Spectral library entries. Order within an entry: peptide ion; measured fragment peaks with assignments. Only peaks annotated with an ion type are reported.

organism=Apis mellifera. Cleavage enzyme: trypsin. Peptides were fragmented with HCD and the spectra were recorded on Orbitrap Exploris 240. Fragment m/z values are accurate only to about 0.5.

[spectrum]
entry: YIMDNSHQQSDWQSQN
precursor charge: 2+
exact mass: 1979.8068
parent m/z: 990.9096
159.2,"410" (Imm-W); 243.3,"412" (y2-H2O); 244.2,"418" (y2-NH3); 249.2,"999" (a2); 261.2,"195" (y2); 277.2,"387" (b2); 331.2,"219" (y3-NH3); 348.2,"200" (y3);
458.2,"91" (y4-H2O); 833.5,"146" (a7); 843.4,"83" (b7-H2O); 861.4,"187" (b7); 1117.5,"157" (b9); 1204.6,"71" (b10); 1302.6,"104" (b11-NH3); 1319.7,"411" (b11);
1320.7,"199" (b11+i); 1505.8,"115" (b12); 1506.7,"101" (b12+i)
Match probability: 0.99

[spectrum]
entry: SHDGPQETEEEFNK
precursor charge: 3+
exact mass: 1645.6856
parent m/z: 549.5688
129.3,"699" (y1-H2O); 147.2,"553" (y1); 225.2,"756" (b2); 244.2,"289" (y2-NH3); 261.2,"735" (y2); 322.2,"151" (b3-H2O); 340.2,"410" (b3); 397.2,"999" (b4);
408.3,"473" (y3); 494.3,"223" (b5); 537.4,"305" (y4); 622.3,"470" (b6); 648.4,"159" (y5-H2O); 666.4,"468" (y5); 751.4,"234" (b7); 795.4,"237" (y6);
896.5,"145" (y7)
Match probability: 0.99

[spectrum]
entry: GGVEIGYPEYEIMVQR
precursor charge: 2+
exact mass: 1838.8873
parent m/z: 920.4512
175.3,"110" (y1); 186.2,"56" (a3); 197.2,"69" (b3-NH3); 214.2,"195" (b3); 286.2,"104" (y2-NH3); 303.3,"62" (y2); 315.2,"100" (a4); 343.2,"231" (b4);
402.3,"71" (y3); 428.4,"53" (a5); 485.3,"46" (a6); 533.4,"94" (y4); 646.5,"145" (y5); 775.5,"51" (y6); 938.6,"167" (y7); 939.5,"59" (y7+i);
1037.6,"52" (a10); 1067.7,"54" (y8); 1164.7,"999" (y9); 1165.7,"457" (y9+i); 1327.7,"131" (y10); 1328.8,"75" (y10+i); 1384.8,"483" (y11); 1385.8,"269" (y11+i);
1497.9,"90" (y12)
Match probability: 0.99

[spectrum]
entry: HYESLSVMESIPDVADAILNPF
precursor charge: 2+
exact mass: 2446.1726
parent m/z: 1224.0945
263.2,"999" (y2); 273.1,"79" (a2); 301.2,"182" (b2); 359.2,"61" (y3-H2O); 360.2,"80" (y3-NH3); 377.2,"100" (y3); 412.1,"62" (b3-H2O); 430.2,"83" (b3);
586.3,"44" (y5-NH3); 612.3,"151" (b5-H2O); 630.3,"136" (b5); 699.4,"69" (b6-H2O); 717.3,"91" (b6); 798.5,"166" (b7-H2O); 816.5,"145" (b7); 817.4,"50" (b7+i);
947.4,"78" (b8); 948.4,"60" (b8+i); 1076.5,"118" (b9); 1077.5,"92" (b9+i); 1145.6,"227" (b10-H2O); 1146.6,"87" (b10-H2O+i); 1163.6,"162" (b10); 1164.6,"127" (b10+i);
1248.7,"78" (a11); 1258.7,"324" (b11-H2O); 1259.7,"241" (b11-H2O+i); 1276.6,"158" (b11); 1277.7,"131" (b11+i)
Match probability: 0.99

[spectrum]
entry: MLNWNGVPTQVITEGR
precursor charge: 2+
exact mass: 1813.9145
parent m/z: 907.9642
159.2,"218" (Imm-W); 175.2,"128" (y1); 215.2,"325" (y2-NH3); 217.2,"333" (a2); 227.2,"222" (b2-H2O); 245.2,"177" (b2); 359.2,"265" (b3); 462.3,"140" (y4);
1000.7,"999" (y9); 1001.7,"608" (y9+i); 1156.7,"189" (y11); 1270.8,"158" (y12); 1271.8,"151" (y12+i)
Match probability: 0.99